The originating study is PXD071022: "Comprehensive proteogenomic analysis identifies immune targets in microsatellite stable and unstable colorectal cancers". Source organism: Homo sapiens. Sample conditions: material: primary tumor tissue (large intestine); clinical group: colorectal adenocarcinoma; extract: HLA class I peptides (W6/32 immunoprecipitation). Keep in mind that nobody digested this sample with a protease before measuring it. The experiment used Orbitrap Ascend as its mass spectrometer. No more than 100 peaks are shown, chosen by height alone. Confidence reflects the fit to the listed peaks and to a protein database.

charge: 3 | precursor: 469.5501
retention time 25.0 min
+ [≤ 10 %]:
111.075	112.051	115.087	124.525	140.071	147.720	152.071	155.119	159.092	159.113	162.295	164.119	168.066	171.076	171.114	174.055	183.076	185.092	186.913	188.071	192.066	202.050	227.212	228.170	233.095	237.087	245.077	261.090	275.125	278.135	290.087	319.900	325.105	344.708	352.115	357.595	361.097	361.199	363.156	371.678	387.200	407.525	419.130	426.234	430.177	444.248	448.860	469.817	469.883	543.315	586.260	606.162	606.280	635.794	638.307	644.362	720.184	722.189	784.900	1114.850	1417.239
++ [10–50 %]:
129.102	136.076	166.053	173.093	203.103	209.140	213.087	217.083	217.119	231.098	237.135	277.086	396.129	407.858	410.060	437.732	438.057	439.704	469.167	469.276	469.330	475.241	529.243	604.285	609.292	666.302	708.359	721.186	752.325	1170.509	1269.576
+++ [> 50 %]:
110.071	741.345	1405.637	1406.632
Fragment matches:
110.071,Imm-H
111.075,Imm-H isotope
136.076,Imm-Y
159.092,Imm-W
209.140,a2
237.135,b2
361.199,y2
439.704,y6++
475.241,y3
529.243,b4
604.285,y4
638.307,a5
666.302,b5
741.345,y5
1170.509,y8
1269.576,y9
1406.632,precursor
Peptide candidates:
1. HVYEHHENRW (99%)
Mods: none
Explained intensity: 30%
Protein match: ER membrane protein complex subunit 8 (EMC8, O43402)
Precursor neutral mass: 1405.628 Da
Order not shown by the fragments: Y3-E4, R9-W10